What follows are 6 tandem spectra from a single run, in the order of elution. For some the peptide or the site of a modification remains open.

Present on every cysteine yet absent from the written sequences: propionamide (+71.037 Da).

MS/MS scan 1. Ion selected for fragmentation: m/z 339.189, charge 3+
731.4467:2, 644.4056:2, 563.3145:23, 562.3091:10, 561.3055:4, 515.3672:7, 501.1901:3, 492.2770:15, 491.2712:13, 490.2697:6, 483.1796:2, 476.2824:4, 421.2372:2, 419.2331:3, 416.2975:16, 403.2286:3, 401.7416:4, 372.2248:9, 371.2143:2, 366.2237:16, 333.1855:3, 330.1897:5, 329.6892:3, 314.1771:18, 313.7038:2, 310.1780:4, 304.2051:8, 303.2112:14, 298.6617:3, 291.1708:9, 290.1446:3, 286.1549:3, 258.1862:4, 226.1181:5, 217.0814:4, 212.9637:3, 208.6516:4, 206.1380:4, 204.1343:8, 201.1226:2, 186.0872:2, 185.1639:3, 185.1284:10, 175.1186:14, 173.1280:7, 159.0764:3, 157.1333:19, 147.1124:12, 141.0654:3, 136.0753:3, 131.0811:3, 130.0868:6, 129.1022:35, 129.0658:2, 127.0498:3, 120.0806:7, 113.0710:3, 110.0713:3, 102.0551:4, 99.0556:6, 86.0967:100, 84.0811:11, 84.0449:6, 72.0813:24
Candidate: GS(-h2o)SASEVLKR (tentative, 60%); else GSS(-h2o)ASEVLKR (doubtful, 30%)
The fragments leave the site open.
Organism: Bos taurus; Measured neutral mass: 1014.545 Da
Peak assignments for the leading candidate: Imm-V 72.0813, Imm-E-18 84.0449, Imm-K-17 84.0811, Imm-L/I 86.0967, a2 99.0556, Imm-E 102.0551, b2 127.0498, SA-28 internal 131.0811, SA-18 internal 141.0654, SA internal 159.0764, y1 175.1186, a3 186.0872, y3^2 208.6516, SE internal 217.0814, y4^2 258.1862, y2 303.2112, y5-18^2 313.7038, precursor-18^3 333.1855, y6^2 366.2237, y7^2 401.7416, y3 416.2975, b6-18 483.1796, b6 501.1901, y4 515.3672, y5 644.4056, y6 731.4467

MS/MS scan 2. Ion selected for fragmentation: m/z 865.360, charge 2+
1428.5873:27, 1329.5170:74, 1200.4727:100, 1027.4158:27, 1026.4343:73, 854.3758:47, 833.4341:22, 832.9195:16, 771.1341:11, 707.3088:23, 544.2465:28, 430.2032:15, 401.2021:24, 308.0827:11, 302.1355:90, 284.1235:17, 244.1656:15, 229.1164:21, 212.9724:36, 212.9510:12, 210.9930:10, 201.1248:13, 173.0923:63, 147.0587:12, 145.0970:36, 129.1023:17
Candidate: TAEVECGDFYNTGD(-h2o)R (tentative, 55%); else TAEVECGDFYNT(-h2o)GDR (doubtful, 30%)
The fragments leave the site open.
Organism: Bos taurus; Measured neutral mass: 1728.705 Da
Peak assignments for the leading candidate: a2 145.0970, b2 173.0923, EV-28 internal 201.1248, EV internal 229.1164, b3-18 284.1235, b3 302.1355, b4 401.2021, y4 430.2032, y5 544.2465, y6 707.3088, y7 854.3758, y9 1026.4343, y10 1200.4727, y11 1329.5170, y12 1428.5873

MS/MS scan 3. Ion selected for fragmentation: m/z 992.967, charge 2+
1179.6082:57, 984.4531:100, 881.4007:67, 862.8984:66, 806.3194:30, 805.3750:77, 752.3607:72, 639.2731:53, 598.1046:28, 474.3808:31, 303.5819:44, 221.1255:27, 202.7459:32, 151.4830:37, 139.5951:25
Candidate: LFDSNNDGKLELTEM(diox)AR (doubtful, 35%)
Measured neutral mass: 1983.919 Da
Peak assignments: y5 639.2731, y6 752.3607, y14^2 805.3750, b7 806.3194, y15^2 862.8984, y7 881.4007, precursor-17^2 984.4531, y10 1179.6082

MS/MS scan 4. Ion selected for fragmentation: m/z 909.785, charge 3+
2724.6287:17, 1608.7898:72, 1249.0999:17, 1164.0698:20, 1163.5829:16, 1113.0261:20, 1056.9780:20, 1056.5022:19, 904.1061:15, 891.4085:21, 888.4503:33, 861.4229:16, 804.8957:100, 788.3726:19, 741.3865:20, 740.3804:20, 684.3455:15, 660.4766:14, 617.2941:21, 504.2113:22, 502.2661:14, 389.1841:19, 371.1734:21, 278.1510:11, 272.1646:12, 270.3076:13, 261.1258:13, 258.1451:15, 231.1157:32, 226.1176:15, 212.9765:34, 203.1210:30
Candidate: VMSAILM(ox)ENIPGSENHEDIELLQK picked at isotope +1 (fairly confident, 90%)
Mods: oxidation on M7; Bond coverage: 7 of 23; Organism: Bos taurus; Measured neutral mass: 2726.333 Da (M+1 peak)
Peak assignments: a2 203.1210, b2 231.1157, y2-17 258.1451, LM(ox) internal 261.1258, b4-18 371.1734, b4 389.1841, b5 502.2661, LM(ox)EN internal 504.2113, y11^2 684.3455, y14^2 804.8957, y15^2 861.4229, y18^2 1056.5022, y19^2 1113.0261, y14 1608.7898

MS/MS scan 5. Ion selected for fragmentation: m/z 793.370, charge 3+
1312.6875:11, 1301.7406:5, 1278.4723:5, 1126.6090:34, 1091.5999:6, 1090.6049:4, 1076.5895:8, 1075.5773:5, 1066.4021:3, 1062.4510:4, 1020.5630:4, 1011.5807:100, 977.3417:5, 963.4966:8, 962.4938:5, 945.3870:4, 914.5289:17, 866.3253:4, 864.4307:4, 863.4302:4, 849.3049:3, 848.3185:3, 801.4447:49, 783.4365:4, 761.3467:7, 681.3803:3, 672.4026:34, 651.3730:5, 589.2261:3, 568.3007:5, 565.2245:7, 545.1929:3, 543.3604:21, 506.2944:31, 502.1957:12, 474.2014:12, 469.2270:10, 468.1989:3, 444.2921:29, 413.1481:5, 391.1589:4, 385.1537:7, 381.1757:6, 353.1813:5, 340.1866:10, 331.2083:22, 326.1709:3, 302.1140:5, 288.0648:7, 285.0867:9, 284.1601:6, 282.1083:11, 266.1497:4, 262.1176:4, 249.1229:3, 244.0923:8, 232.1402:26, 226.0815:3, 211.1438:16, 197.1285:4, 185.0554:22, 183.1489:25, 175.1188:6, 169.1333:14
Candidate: DCP(ox)VSSFNEWDPLEEVIVGR (leaning, 65%)
Measured neutral mass: 2377.088 Da
Peak assignments: y1 175.1188, PL-28 internal 183.1489, PL internal 211.1438, NE-18 internal 226.0815, y2 232.1402, NE internal 244.0923, FN internal 262.1176, WD internal 302.1140, DPL internal 326.1709, y3 331.2083, PLE internal 340.1866, FNE internal 391.1589, y4 444.2921, PLEE internal 469.2270, a4 474.2014, b4 502.1957, y9^2 506.2944, y5 543.3604, PLEEV internal 568.3007, b5 589.2261, y6 672.4026, PLEEVI internal 681.3803, y7-18 783.4365, y7 801.4447, y8 914.5289, y9 1011.5807, y10 1126.6090, y11 1312.6875

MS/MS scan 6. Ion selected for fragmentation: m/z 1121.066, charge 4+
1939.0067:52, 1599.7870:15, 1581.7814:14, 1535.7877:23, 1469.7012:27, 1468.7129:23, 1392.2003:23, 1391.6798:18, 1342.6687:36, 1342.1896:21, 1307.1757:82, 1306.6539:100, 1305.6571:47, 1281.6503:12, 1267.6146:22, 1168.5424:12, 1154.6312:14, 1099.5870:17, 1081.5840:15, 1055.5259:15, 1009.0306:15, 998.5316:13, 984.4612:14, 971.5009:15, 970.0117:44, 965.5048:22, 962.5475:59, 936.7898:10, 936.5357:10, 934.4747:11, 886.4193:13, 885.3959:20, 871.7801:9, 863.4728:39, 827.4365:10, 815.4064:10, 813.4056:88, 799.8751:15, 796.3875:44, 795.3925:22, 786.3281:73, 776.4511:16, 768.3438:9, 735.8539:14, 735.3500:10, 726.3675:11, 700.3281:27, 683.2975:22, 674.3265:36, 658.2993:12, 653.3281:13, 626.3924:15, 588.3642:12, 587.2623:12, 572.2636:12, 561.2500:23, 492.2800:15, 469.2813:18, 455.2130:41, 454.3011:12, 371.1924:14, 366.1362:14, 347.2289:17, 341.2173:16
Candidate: QLESNQIPELDMAEVVAPFMANIPFLLYPQDGSHSKPQPK picked at isotope +2 (fairly confident, 85%); else QLESNQIPELDMAEVVAPFMAN(deam)IPFLLYPQDGSHSKPQPK picked at isotope +1 (doubtful, 5%)
Either deamidation, or the instrument picked a heavier isotope.
Mods: none; Bond coverage: 14 of 39; Organism: Bos taurus; Measured neutral mass: 4480.235 Da (M+2 peak)
Peak assignments for the leading candidate: b3 371.1924, PELD internal 455.2130, y4 469.2813, PFMAN internal 561.2500, b5 572.2636, y12^2 653.3281, b6-17 683.2975, b6 700.3281, b7-18 795.3925, b7-17 796.3875, b7 813.4056, y9 965.5048, y17^2 970.0117, b11 1267.6146, y12 1305.6571, y23^2 1306.6539, y24^2 1342.1896, y13 1468.7129, b13 1469.7012, y14 1581.7814, y17 1939.0067

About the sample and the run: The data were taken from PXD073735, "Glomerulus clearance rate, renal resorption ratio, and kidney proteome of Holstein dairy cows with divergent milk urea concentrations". The sample material stems from Bos taurus. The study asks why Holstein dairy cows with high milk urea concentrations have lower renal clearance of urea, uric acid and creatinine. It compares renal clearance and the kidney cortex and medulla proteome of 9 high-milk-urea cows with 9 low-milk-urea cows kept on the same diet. Sample conditions: strain: German Holstein; material: kidney cortex and medulla; medium: total mixed ration, 15% crude protein. Digestion was done with trypsin. Instrument = Q Exactive HF.